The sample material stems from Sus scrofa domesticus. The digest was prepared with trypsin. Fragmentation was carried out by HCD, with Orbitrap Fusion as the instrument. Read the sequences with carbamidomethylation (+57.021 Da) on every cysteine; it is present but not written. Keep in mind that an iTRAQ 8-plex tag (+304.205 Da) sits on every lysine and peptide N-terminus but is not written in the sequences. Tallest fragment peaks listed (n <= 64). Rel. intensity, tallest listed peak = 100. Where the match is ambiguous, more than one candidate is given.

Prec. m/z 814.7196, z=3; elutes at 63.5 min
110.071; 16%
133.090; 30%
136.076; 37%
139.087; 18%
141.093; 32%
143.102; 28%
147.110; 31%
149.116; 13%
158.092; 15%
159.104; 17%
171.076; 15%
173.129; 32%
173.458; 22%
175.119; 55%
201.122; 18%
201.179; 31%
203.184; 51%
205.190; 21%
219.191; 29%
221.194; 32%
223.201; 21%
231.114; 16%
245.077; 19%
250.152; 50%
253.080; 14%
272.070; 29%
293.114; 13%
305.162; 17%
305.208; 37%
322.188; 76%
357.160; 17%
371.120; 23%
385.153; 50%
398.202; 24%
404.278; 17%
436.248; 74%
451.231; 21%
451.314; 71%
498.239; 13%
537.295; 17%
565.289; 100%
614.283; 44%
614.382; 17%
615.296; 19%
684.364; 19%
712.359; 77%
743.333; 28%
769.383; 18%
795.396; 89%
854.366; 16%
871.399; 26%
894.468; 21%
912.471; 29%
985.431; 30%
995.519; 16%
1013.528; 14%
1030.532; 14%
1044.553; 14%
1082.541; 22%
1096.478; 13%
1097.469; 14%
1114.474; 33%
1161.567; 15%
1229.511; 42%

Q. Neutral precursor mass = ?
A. It is 2441.137 Da, since (m/z − 1.00728) × 3 gives that value.

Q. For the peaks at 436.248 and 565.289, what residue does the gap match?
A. Observed difference: 129.041. Matching residue: glutamate (E). Residue mass: 129.043.

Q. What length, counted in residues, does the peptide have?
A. 17 residues in total.

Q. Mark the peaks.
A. 175.119 y1, 322.188 y2, 451.231 y3, 614.283 y4, 743.333 y5, 871.399 y6, 985.431 y7, 1114.474 y8, 1229.511 y9, 436.248 b1, 565.289 b2, 712.359 b3, 912.471 b5, 1013.528 b6, 158.092 y1-NH3, 305.162 y2-NH3, 854.366 y6-NH3, 1096.478 y8-H2O, 1097.469 y8-NH3, 795.396 b4-H2O, 894.468 b5-H2O, 995.519 b6-H2O, 1082.541 b7-H2O, 537.295 a2, 684.364 a3, 173.129 int. TV-CO, 201.122 int. TV, 245.077 int. DE, 293.114 int. EY, 136.076 imm Y

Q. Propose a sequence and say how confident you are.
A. MEFTVTSLDENQEYEFR, near certain

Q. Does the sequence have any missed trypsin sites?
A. Missed cleavages: none.

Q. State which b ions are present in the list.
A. b1, b2, b3, b5 and b6.

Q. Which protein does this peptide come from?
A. Titin (A0A480SN35), residues 13335 to 13351 (other genes whose proteins hold it: 19).

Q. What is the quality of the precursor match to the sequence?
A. Calc. m/z 814.7194, error +0.2 ppm.